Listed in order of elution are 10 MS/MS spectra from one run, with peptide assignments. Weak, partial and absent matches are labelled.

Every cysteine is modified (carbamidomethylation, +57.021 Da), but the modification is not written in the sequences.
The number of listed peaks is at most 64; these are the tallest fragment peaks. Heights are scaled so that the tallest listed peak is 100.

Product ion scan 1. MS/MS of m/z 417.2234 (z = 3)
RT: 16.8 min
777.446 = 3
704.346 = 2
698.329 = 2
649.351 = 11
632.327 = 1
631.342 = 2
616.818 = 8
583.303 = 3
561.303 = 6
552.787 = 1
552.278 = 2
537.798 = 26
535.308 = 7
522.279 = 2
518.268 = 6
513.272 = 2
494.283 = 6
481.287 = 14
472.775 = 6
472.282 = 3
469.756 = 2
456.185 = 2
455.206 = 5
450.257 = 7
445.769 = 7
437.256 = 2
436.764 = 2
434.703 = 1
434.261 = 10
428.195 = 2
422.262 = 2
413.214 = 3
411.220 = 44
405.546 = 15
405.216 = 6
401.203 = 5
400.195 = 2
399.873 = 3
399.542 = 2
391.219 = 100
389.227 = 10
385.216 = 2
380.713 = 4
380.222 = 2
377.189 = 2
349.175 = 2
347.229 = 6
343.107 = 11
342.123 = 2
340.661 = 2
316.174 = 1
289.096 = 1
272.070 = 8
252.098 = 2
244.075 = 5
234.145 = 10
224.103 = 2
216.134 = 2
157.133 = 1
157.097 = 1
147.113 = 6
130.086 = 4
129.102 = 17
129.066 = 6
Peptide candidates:
1. QCALKNTSLSK, 99%
Cleavages seen: 10 of 10 | Precursor neutral mass: 1248.648 Da | Order not shown by the fragments: none
Labelled peaks:
411.22 precursor-H2O+++
129.10 y1-H2O
481.29 y9++
343.11 b3-NH3
649.35 y6
434.26 y4
389.23 y7++
234.15 y2
272.07 b2-NH3
535.31 y5
445.77 y8++
561.30 y10++
347.23 y3
147.11 y1
472.78 y9-NH3++
455.21 b4-H2O
380.71 y7-NH3++
130.09 y1-NH3
583.30 b5-H2O
777.45 y7
472.28 y9-H2O++
216.13 y2-H2O
437.26 y8-NH3++
698.33 b6-NH3
400.20 b7-NH3++
349.18 b6-H2O++
342.12 b3-H2O
380.22 y7-H2O++
552.28 b10++
631.34 y6-H2O
436.76 y8-H2O++
289.10 b2
632.33 y6-NH3
316.17 y6-H2O++
552.79 y10-NH3++

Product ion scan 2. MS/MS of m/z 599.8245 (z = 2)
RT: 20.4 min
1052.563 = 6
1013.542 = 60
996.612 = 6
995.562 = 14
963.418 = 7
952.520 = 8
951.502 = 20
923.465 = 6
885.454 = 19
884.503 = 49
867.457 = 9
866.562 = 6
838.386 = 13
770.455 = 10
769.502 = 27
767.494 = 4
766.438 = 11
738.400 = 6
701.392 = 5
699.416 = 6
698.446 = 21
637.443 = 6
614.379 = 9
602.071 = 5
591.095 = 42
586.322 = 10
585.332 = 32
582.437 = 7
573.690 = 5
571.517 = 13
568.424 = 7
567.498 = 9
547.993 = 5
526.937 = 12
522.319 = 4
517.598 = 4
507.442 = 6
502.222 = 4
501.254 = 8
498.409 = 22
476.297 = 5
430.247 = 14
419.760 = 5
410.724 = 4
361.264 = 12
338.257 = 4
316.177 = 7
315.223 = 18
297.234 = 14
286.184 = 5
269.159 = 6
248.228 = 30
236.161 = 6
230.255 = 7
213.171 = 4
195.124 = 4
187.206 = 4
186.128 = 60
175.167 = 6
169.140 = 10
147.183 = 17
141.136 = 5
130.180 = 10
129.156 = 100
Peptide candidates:
1. GKEDALSHLTK, 90%
Cleavages seen: 3 of 10 | Precursor neutral mass: 1197.634 Da | Order not shown by the fragments: G1-K2, E3-L6, S7-L9, T10-K11
Labelled peaks:
1013.54 y9
585.33 y5
951.50 b9
867.46 y8-NH3

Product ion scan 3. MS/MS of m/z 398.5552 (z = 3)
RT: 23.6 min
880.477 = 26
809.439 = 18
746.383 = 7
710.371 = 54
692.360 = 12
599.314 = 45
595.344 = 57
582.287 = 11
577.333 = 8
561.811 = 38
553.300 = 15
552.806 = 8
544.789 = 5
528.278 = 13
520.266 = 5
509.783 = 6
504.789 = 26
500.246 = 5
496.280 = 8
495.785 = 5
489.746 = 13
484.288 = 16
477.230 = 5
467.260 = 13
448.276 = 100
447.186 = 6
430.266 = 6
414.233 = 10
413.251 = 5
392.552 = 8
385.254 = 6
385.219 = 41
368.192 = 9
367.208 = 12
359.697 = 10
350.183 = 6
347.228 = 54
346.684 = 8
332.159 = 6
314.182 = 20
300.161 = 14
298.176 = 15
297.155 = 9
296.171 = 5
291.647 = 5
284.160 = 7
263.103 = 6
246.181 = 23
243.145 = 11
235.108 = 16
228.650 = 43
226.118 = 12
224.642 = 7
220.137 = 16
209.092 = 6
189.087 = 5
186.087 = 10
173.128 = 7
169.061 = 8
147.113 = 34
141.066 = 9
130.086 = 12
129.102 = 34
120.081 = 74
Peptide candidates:
1. ANKAVDFTTVK, 99%
Cleavages seen: 10 of 10 | Precursor neutral mass: 1192.644 Da | Order not shown by the fragments: none
Labelled peaks:
448.28 y4
120.08 imm F
595.34 y5
710.37 y6
347.23 y3
599.31 b6
385.22 b4
561.81 y10++
129.10 y1-H2O
147.11 y1
880.48 y8
504.79 y9++
246.18 y2
314.18 b3
809.44 y7
484.29 b5
235.11 DF-CO internal
298.18 y5++
553.30 y10-NH3++
300.16 b6++
467.26 b5-NH3
367.21 b4-H2O
130.09 y1-NH3
692.36 y6-H2O
582.29 b6-NH3
243.15 NK internal
414.23 KAVD internal
186.09 b2
297.16 b3-NH3
368.19 b4-NH3
577.33 y5-H2O
169.06 b2-NH3
496.28 y9-NH3++
346.68 y6-H2O++
552.81 y10-H2O++
392.55 precursor-H2O+++
746.38 b7
224.64 y4++
263.10 DF internal
430.27 y4-H2O
296.17 b3-H2O
291.65 b6-NH3++
495.79 y9-H2O++
413.25 NKAV internal

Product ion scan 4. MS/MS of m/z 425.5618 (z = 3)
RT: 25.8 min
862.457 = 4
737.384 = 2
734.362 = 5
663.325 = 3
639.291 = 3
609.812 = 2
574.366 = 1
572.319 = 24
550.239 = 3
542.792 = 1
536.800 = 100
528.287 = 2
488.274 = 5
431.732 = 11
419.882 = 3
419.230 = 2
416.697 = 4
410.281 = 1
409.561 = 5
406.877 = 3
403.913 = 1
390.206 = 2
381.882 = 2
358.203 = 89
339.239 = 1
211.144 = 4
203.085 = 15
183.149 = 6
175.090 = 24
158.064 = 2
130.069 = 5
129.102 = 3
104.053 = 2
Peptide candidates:
1. MAPIKALCSQR, 99%
Cleavages seen: 8 of 10 | Precursor neutral mass: 1273.664 Da | Order not shown by the fragments: S9-R11
Labelled peaks:
536.80 y9++
358.20 y9+++
572.32 y10++
175.09 a2
203.09 b2
431.73 y7++
183.15 PI-CO internal
488.27 y8++
734.36 y6
862.46 y7
211.14 PI internal
550.24 y4
419.88 precursor-NH3+++
663.33 y5
104.05 imm M
390.21 y3
528.29 y9-NH3++
381.88 y10+++
339.24 PIK internal

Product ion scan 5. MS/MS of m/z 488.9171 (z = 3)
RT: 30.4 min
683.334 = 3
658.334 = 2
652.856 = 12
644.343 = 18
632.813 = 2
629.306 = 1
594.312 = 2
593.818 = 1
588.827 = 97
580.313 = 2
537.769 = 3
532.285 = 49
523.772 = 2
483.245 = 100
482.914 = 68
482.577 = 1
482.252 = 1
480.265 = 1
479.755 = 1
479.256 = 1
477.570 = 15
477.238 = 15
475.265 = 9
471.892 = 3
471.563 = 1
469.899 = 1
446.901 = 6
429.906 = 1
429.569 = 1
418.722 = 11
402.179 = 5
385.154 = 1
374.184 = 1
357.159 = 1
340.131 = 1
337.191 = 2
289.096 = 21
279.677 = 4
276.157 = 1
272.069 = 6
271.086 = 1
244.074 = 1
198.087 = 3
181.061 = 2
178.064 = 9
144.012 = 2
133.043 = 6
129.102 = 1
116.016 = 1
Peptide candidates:
1. CQINIYDRLNR, 99%
Cleavages seen: 7 of 10 | Precursor neutral mass: 1463.729 Da | Order not shown by the fragments: R8-R11
Labelled peaks:
483.25 precursor-NH3+++
588.83 y9++
482.91 precursor-H2O+++
532.29 y8++
289.10 b2
644.34 y10-NH3++
652.86 y10++
418.72 y6++
475.27 y7++
272.07 b2-NH3
133.04 a1
402.18 b3
279.68 y4++
523.77 y8-NH3++
580.31 y9-NH3++
337.19 y5++
271.09 b2-H2O
629.31 b5
374.18 a3
385.15 b3-NH3

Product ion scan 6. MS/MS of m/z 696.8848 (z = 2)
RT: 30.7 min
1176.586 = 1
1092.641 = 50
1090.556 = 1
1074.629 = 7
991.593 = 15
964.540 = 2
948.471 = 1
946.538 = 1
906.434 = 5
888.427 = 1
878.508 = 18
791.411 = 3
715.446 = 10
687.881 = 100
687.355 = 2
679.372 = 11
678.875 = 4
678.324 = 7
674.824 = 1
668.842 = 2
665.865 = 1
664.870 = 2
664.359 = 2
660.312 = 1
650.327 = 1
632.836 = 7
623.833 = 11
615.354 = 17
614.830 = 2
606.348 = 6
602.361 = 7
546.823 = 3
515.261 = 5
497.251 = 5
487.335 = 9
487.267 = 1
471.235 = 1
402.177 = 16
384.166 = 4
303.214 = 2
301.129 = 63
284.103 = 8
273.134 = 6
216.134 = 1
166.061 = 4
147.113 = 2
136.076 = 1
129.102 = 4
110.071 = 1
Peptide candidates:
1. YHTLYIDALRK, 99%
Cleavages seen: 9 of 10 | Precursor neutral mass: 1391.755 Da | Order not shown by the fragments: A8-L9
Labelled peaks:
687.88 precursor-H2O++
301.13 b2
1092.64 y9
878.51 y7
615.35 y10++
402.18 b3
991.59 y8
623.83 b10++
715.45 y6
487.34 y4
1074.63 y9-H2O
678.32 b5
602.36 y5
273.13 a2
606.35 y10-H2O++
515.26 b4
497.25 b4-H2O
906.43 b7
384.17 b3-H2O
129.10 y1-H2O
791.41 b6
546.82 y9++
614.83 b10-H2O++
147.11 y1
303.21 y2
660.31 b5-H2O
136.08 imm Y
650.33 a5
888.43 b7-H2O
1090.56 b9
487.27 a4
110.07 imm H

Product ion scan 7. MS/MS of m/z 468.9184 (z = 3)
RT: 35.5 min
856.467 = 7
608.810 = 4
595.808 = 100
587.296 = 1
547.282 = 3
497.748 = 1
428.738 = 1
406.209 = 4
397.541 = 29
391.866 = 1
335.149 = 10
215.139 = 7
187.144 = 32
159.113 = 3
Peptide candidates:
1. TIPVRIFQDCR, 90%
Cleavages seen: 4 of 10 | Precursor neutral mass: 1403.733 Da | Order not shown by the fragments: T1-I2, R5-D9, C10-R11
Labelled peaks:
595.81 y9++
187.14 a2
397.54 y9+++
335.15 y2
215.14 b2
547.28 y8++
587.30 y9-NH3++
497.75 y7++

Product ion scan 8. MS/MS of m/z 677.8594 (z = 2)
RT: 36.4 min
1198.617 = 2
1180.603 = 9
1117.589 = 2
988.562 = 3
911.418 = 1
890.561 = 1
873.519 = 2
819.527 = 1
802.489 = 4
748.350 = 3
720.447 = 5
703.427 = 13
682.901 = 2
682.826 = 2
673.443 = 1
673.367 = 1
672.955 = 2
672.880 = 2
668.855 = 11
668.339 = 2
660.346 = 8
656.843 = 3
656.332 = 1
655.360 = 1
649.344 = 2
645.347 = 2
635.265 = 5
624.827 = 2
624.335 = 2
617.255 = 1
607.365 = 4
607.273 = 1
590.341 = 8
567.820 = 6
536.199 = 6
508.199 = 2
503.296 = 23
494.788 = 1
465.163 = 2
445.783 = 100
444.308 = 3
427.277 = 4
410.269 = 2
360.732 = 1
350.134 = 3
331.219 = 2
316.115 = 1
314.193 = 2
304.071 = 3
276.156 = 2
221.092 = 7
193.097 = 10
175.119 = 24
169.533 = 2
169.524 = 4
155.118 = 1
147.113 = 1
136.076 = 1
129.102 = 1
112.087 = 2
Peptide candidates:
1. GYEDAVLYLRR, 99%
Cleavages seen: 10 of 10 | Precursor neutral mass: 1353.704 Da | Order not shown by the fragments: none
Labelled peaks:
445.78 y7++
175.12 y1
503.30 y8++
703.43 y5-NH3
668.86 precursor-H2O++
193.10 a2
1180.60 b10
590.34 y4-NH3
221.09 b2
536.20 b5
567.82 y9++
635.27 b6
720.45 y5
427.28 y3-NH3
607.37 y4
802.49 y6-NH3
988.56 y8-NH3
444.31 y3
350.13 b3
748.35 b7
465.16 b4
331.22 y2
314.19 y2-NH3
873.52 y7-NH3
1117.59 y9-NH3
410.27 y6++
112.09 imm R-NH3
649.34 y10++
360.73 y5++
819.53 y6
607.27 a6
617.26 b6-H2O
494.79 y8-NH3++
316.12 EDA internal
136.08 imm Y
890.56 y7
911.42 b8

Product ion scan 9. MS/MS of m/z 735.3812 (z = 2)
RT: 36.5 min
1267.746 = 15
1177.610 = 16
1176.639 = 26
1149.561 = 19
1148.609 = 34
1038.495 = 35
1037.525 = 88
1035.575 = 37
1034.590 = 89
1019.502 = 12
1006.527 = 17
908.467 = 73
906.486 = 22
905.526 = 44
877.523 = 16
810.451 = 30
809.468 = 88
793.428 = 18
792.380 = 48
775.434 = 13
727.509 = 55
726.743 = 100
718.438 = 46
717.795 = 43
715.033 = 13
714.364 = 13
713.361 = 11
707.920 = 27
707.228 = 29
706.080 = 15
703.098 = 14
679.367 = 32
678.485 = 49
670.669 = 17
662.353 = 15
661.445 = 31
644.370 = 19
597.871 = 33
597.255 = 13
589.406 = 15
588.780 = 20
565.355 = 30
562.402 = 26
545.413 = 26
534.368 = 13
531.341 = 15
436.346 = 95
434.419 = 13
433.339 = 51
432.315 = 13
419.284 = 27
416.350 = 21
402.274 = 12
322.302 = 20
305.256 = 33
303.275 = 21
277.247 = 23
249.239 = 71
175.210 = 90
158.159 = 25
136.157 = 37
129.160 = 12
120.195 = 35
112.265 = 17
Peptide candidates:
1. LYREVMLENFR, 60%
Precursor neutral mass: 1468.748 Da
Labelled peaks:
1037.53 y8
908.47 y7
792.38 y6-NH3
1019.50 y8-H2O

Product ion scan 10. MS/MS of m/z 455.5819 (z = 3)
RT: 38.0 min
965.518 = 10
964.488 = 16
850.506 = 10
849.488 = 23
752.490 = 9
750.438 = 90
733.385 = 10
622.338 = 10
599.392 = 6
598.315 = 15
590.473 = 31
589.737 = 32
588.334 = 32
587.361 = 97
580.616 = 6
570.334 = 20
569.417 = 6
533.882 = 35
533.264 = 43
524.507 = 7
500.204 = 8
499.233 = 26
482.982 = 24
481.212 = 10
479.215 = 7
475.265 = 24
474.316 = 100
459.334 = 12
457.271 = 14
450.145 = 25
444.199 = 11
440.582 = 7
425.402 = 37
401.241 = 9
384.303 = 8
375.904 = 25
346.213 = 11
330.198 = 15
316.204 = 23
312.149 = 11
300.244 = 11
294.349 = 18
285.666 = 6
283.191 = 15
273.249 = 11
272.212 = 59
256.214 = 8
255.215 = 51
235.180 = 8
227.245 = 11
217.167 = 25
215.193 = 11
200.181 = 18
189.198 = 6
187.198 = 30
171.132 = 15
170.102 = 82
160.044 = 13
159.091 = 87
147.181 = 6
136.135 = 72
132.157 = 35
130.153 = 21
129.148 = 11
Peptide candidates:
1. WLTDVYLGRNK, 90%
Cleavages seen: 3 of 10 | Precursor neutral mass: 1363.724 Da | Order not shown by the fragments: W1-D4, L7-K11
Labelled peaks:
587.36 y5
750.44 y6
159.09 imm W
849.49 y7
570.33 y5-NH3
733.39 y6-NH3
479.22 TDVY internal

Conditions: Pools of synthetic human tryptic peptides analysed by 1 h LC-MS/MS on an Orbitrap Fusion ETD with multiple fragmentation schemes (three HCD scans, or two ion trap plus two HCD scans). Recorded for this sample: run type: standard. How were the ions fragmented? By HCD. No biological sample was used; the peptides were synthesised.